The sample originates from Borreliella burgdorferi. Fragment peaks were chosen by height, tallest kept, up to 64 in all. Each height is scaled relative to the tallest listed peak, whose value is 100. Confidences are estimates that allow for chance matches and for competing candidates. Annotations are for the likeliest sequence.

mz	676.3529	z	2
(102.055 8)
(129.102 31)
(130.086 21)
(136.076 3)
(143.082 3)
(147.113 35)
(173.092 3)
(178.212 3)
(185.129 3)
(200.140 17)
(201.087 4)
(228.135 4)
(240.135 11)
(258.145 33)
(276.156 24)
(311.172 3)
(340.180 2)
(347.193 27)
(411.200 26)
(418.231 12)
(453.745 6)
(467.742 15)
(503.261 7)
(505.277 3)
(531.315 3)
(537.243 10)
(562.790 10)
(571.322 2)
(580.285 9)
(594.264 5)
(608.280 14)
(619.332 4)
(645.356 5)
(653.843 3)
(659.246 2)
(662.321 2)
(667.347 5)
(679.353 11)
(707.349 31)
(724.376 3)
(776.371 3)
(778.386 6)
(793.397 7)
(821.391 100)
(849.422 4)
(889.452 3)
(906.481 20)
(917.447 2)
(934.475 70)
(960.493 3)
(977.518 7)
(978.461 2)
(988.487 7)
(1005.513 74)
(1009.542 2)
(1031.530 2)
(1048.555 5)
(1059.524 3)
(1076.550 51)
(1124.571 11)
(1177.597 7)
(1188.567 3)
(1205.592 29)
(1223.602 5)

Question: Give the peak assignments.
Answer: [(102.055, "imm. E"), (129.102, "y1-H2O"), (130.086, "y1-NH3"), (147.113, "y1"), (200.140, "a2"), (228.135, "b2"), (258.145, "y2-H2O"), (276.156, "y2"), (562.790, "y9^2+"), (594.264, "b5"), (645.356, "y5"), (667.347, "precursor-H2O^2+"), (679.353, "a6"), (707.349, "b6"), (978.461, "y8-H2O"), (1048.555, "a9"), (1059.524, "b9-NH3"), (1076.550, "b9"), (1124.571, "y9"), (1177.597, "a10"), (1188.567, "b10-NH3"), (1205.592, "b10")]

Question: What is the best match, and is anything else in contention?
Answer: QVKS[Phospho]ALQLQEK - confident

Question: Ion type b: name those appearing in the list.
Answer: b2, b5, b6, b9 and b10.